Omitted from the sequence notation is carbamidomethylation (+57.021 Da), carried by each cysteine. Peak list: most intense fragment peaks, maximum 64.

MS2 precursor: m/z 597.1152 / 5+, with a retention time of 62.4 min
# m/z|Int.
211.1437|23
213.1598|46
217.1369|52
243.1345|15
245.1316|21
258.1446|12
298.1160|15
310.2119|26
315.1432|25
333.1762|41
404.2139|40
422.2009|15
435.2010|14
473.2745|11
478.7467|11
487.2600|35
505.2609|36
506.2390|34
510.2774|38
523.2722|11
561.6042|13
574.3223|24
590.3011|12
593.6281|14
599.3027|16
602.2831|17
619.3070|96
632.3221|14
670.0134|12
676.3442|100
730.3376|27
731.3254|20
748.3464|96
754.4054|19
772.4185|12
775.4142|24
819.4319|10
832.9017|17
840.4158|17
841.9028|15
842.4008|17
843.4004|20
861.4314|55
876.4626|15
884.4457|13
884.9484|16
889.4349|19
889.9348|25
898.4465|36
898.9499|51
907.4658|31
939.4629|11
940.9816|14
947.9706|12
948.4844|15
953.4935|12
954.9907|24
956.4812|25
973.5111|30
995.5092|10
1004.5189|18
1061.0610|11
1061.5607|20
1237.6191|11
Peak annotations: 333.18 -> y3; 404.21 -> y4; 505.26 -> y5; 619.31 -> y6; 748.35 -> y7; 861.43 -> y8; 907.47 -> y18 2+; 775.41 -> y22 3+; 213.16 -> b2; 487.26 -> b12 3+; 947.97 -> b17 2+; 632.32 -> b17 3+; 1004.52 -> b18 2+; 670.01 -> b18 3+; 1061.06 -> b19 2+; 258.14 -> y2-H2O; 602.28 -> y6-NH3; 730.34 -> y7-H2O; 731.33 -> y7-NH3; 676.34 -> y13-NH3 2+; 898.95 -> y18-NH3 2+; 954.99 -> y19-H2O 2+; 939.46 -> b17-NH3 2+; 995.51 -> b18-H2O 2+; 211.14 -> int(IP); 217.14 -> int(ML-CO); 243.13 -> int(LE); 245.13 -> int(ML); 315.14 -> int(WQ); 1061.56 -> b19 2+ isotope
Best candidate: VIWQMLFHIPGHPGHGSLLLENTAGEK, probability 90%
Mods: none; Theoretical neutral mass: 2980.5382 Da; Precursor error: +0.5 ppm; Bonds covered: 12 of 26; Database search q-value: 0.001; Observed mass: 2980.540 Da

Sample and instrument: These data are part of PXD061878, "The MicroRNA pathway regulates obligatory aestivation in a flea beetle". The sample is from Psylliodes chrysocephalus. The proteins had been digested by trypsin. Fragment spectra were generated by HCD and measured on Q Exactive.